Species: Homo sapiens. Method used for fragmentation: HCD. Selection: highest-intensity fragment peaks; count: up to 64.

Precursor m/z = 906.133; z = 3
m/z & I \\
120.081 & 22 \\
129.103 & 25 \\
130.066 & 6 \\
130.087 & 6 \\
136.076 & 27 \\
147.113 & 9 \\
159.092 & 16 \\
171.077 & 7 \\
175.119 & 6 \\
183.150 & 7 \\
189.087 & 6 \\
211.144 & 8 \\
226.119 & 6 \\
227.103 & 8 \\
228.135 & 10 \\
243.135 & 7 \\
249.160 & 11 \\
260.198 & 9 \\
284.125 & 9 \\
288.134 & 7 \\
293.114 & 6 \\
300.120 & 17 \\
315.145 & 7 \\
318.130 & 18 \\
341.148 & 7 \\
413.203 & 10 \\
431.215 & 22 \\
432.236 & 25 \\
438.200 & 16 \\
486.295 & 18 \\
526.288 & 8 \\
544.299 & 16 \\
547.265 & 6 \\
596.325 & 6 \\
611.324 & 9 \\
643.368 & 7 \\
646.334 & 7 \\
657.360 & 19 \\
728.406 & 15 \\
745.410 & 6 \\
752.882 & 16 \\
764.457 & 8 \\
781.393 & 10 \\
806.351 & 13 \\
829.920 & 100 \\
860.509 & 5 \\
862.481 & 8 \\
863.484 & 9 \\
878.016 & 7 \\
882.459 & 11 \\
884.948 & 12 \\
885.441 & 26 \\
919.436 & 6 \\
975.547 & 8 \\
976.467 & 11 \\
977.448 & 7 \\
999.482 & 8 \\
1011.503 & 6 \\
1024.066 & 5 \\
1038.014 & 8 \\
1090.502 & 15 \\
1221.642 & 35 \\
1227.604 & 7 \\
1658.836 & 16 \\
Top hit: STELLVTWQPGPGEPLEHVVDWAR
Probability correct: 99%
Other candidates: nothing close
Mods: none | Chemical formula: C124H186N32O37 | Matched intensity: 61% | Neutral mass: 2715.377 Da
Interpreted peaks:
159.092 → Imm-W
171.077 → b2-H2O
175.119 → y1
183.150 → PL-CO internal
189.087 → b2
211.144 → PL internal
226.119 → QP internal
227.103 → EP internal
243.135 → EL internal
284.125 → PGE internal
288.134 → TW internal
300.120 → b3-H2O
315.145 → WQ internal
318.130 → b3
341.148 → GPGE internal
413.203 → b4-H2O
431.215 → b4
432.236 → y3
438.200 → PGPGE internal
526.288 → b5-H2O
544.299 → b5
547.265 → y4
611.324 → y10²⁺
643.368 → b6
646.334 → y5
752.882 → y13²⁺
781.393 → y14²⁺
829.920 → y15²⁺
882.459 → y7
884.948 → y16-H2O²⁺
885.441 → y16-NH3²⁺
1011.503 → y8
1221.642 → y10
1227.604 → b22-NH3²⁺
1658.836 → y15